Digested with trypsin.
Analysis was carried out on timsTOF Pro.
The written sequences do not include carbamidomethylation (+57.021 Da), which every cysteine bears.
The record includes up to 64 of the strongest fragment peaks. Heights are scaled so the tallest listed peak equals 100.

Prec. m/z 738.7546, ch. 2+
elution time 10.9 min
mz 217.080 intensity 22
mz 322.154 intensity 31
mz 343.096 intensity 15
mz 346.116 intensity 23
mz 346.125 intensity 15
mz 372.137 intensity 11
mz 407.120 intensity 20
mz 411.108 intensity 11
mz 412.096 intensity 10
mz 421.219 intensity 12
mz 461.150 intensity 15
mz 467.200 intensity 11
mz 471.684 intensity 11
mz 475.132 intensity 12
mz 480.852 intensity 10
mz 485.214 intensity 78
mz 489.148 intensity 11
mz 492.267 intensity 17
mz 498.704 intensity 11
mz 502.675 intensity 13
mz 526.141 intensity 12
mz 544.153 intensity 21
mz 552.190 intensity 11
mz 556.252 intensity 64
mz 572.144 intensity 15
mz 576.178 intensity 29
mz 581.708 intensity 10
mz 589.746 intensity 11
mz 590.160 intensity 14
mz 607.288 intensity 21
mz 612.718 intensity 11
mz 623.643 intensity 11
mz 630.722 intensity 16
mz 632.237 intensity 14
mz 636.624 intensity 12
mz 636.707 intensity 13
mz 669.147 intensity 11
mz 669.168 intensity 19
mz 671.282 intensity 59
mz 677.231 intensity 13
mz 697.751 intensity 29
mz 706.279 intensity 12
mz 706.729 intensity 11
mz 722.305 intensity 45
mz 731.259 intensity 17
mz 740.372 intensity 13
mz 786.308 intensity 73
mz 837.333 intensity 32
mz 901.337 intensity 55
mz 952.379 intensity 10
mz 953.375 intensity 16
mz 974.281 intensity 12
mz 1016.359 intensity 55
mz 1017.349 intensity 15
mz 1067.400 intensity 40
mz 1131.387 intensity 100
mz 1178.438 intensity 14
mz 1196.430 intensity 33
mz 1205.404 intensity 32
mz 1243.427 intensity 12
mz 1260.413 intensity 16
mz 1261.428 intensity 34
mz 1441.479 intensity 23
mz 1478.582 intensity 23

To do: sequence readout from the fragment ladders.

Precursor m/z 738.7546 at 2+ works out to 1475.495 Da neutral mass.

We read the y series from the C-terminus, starting from water plus a proton (19.018):
y2 322.154: +303.136 = a gap that may be M(+15.99) + R (this step gives no order)
y3 485.214: +163.060 = Y
y4 556.252: +71.038 = A
y5 671.282: +115.030 = D
y6 786.308: +115.026 = D
y7 901.337: +115.029 = D
y8 1016.359: +115.022 = D
y9 1131.387: +115.028 = D
y10 1260.413: +129.026 = E
Gap between the last y ion and the whole peptide (MH+): 216.09 = a gap that may be D + T, or E + S (this step gives no order)

Series: b; read from: N-terminus; start: a proton (1.007):
b2 217.080: +216.073 = a gap that may be D + T, or E + S (this step gives no order)
b3 346.125: +129.045 = E
b4 461.150: +115.025 = D
b5 576.178: +115.028 = D

So far the sequence reads [216.073]EDDDDDAY[303.136], with masses in place of the unread parts.

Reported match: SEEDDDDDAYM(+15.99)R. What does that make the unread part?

SE accounts for the 216.073 gap (calc. 216.075).
M(+15.99)R accounts for the 303.136 gap (calc. 303.137).
Its calculated mass is 1475.499 Da, and the precursor gives 1475.495.

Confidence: confident, 99%
Matched peaks: 1131.387 -> y_9, 485.214 -> y_3, 786.308 -> y_6, 556.252 -> y_4, 671.282 -> y_5, 1016.359 -> y_8, 901.337 -> y_7, 722.305 -> y_6-CH4SO, 1196.430 -> y_10-CH4SO, 837.333 -> y_7-CH4SO, 322.154 -> y_2, 576.178 -> b_5, 217.080 -> b_2, 1260.413 -> y_10, 630.722 -> y_10++, 461.150 -> b_4, 346.125 -> b_3, 421.219 -> y_3-CH4SO, 974.281 -> b_9-H2O, 475.132 -> int. EDDD, 489.148 -> int. EEDD